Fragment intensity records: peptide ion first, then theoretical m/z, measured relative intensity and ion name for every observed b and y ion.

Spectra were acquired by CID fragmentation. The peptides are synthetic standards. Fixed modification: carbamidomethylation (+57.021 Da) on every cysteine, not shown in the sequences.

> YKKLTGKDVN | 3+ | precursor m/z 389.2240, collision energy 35
133.061 20 y1
232.129 7 y2
267.176 7 b4²⁺
292.166 13 b2
317.164 19 y6²⁺
346.211 6 b6²⁺
347.156 6 y3
373.706 100 y7²⁺
410.258 6 b7²⁺
420.261 4 b3
437.753 31 y8²⁺
467.771 37 b8²⁺
475.251 15 y4
501.801 35 y9²⁺
517.306 89 b9²⁺
532.273 22 y5
533.345 13 b4
633.320 7 y6
634.392 6 b5
746.404 2 y7

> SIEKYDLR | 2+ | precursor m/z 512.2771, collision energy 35
175.119 6 y1
201.123 4 b2
288.203 100 y2
330.166 4 b3
347.698 3 y5²⁺
403.230 25 y3
412.219 7 y6²⁺
458.261 3 b4
566.293 11 y4
621.324 3 b5
694.388 7 y5
736.351 81 b6
823.431 11 y6
849.435 2 b7

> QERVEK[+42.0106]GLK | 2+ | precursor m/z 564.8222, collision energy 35
244.166 4 y4²⁺
257.143 1 b4²⁺
258.108 5 b2
260.197 7 y2
317.218 18 y3
321.664 2 b5²⁺
406.717 5 b6²⁺
414.210 7 b3
435.227 15 b7²⁺
436.272 38 y7²⁺
487.324 73 y4
491.769 33 b8²⁺
500.793 12 y8²⁺
513.278 8 b4
616.366 11 y5
642.321 60 b5
715.435 11 y6
812.426 26 b6
869.448 40 b7
871.536 9 y7
982.532 100 b8
1000.579 28 y8

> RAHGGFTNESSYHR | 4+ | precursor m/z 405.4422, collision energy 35
175.119 9 y1
183.106 12 b3²⁺
211.617 6 b4²⁺
228.146 6 b2
238.124 8 y3²⁺
240.127 6 b5²⁺
260.121 2 y6³⁺
281.640 14 y4²⁺
312.178 29 y2
313.662 15 b6²⁺
324.155 14 b9³⁺
325.156 35 y5²⁺
331.818 12 y8³⁺
353.165 8 b10³⁺
364.185 12 b7²⁺
365.204 20 b3
380.840 18 y9³⁺
382.176 8 b11³⁺
389.678 15 y6²⁺
399.848 12 y10³⁺
421.207 63 b8²⁺
422.226 9 b4
446.699 5 y7²⁺
464.541 5 y12³⁺
475.241 40 y3
479.247 8 b5
482.217 8 b13³⁺
485.728 100 b9²⁺
488.220 14 y13³⁺
497.223 17 y8²⁺
529.244 15 b10²⁺
562.273 57 y4
570.757 12 y9²⁺
572.760 6 b11²⁺
599.268 5 y10²⁺
626.316 5 b6
627.779 9 y11²⁺
649.305 22 y5
727.363 2 b7